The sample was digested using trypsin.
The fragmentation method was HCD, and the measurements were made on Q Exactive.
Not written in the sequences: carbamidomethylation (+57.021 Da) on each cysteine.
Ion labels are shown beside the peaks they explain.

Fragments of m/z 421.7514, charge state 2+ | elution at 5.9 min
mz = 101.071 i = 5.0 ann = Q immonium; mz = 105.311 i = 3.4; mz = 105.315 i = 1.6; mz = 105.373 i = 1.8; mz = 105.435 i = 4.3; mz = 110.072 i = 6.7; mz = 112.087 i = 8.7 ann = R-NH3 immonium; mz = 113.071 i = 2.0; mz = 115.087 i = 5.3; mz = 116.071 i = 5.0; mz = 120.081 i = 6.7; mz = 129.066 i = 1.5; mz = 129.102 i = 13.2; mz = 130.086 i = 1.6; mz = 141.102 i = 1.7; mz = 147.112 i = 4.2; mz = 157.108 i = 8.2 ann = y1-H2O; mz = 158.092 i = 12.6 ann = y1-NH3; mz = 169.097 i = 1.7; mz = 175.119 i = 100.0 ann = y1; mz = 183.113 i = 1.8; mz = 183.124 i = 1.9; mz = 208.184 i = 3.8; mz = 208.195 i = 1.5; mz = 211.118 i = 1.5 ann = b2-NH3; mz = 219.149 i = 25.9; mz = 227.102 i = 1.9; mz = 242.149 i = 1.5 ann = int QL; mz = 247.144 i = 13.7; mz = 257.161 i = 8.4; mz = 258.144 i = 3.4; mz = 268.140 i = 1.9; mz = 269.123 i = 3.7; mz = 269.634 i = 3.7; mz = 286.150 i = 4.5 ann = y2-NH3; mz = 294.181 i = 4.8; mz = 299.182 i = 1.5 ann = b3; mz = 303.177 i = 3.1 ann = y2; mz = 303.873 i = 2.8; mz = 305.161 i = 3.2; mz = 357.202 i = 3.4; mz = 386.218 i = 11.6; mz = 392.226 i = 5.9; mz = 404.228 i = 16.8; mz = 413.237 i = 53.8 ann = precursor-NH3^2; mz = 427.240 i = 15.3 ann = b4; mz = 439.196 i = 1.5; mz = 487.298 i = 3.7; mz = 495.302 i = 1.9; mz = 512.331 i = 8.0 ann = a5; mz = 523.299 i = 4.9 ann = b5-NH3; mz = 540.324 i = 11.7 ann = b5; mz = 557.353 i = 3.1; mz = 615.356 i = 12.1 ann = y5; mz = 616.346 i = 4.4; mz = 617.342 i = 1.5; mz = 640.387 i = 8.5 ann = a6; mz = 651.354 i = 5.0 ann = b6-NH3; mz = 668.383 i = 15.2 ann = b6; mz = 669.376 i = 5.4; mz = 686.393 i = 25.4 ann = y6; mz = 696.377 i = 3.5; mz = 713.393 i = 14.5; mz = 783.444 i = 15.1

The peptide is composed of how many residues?
Number of residues: 7.

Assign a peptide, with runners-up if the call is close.
- RAAQLQR	98%

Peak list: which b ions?
b3, b4, b5 and b6.

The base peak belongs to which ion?
Assignment for m/z 175.119: y1, i.e. the last residue (R), charge 1+.